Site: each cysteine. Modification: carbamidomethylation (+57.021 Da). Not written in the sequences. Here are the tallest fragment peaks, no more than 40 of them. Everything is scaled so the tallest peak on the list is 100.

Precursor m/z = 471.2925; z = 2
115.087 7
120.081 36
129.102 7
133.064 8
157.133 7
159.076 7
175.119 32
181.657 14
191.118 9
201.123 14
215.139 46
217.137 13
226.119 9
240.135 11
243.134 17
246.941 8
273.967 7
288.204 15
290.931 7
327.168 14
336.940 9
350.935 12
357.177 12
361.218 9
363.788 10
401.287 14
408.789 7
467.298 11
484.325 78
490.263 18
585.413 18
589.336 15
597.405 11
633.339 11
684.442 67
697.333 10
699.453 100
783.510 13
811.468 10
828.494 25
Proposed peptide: LENLALLR
Confidence in the match: 95%
Chemical formula: C42H76N12O12 | Calculated monoisotopic mass: 940.5706 Da | Precursor mass error: -0.1 ppm | Matched intensity: 39% | Cleavages seen: 6 of 7 | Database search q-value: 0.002 | Protein match: Anti-sigma-F factor RsbW (rsbW, P9WGX7) | Position in protein: 49-56 | Observed mass: 940.570 Da
Peaks accounted for:
115.087 7 ?
120.081 36 ?
129.102 7 ?
133.064 8 ?
157.133 7 ?
159.076 7 ?
175.119 32 y(1)
181.657 14 ?
191.118 9 ?
201.123 14 ?
215.139 46 a(2)
217.137 13 ?
226.119 9 ?
240.135 11 ?
243.134 17 b(2)
246.941 8 ?
273.967 7 ?
288.204 15 y(2)
290.931 7 ?
327.168 14 ?
336.940 9 ?
350.935 12 ?
357.177 12 b(3)
361.218 9 ?
363.788 10 ?
401.287 14 y(3)
408.789 7 ?
467.298 11 ?
484.325 78 ?
490.263 18 ?
585.413 18 y(5)
589.336 15 ?
597.405 11 ?
633.339 11 ?
684.442 67 ?
697.333 10 ?
699.453 100 y(6)
783.510 13 ?
811.468 10 y(7)-NH3
828.494 25 y(7)
Likely co-fragmented peptide: ASVSIPVLR, 2+, precursor 471.29. Ions: b(2) = 159.076, y(4) = 484.325, y(5) = 597.405, y(6) = 684.442, y(7) = 783.510

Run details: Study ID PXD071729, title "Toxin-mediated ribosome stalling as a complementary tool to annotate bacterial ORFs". organism=Mycobacterium tuberculosis H37Rv. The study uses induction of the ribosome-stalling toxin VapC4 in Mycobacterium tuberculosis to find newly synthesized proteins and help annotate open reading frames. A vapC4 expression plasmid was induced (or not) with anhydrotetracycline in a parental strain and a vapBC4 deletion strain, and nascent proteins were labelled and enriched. Digestion: trypsin. Instrument | Orbitrap Eclipse.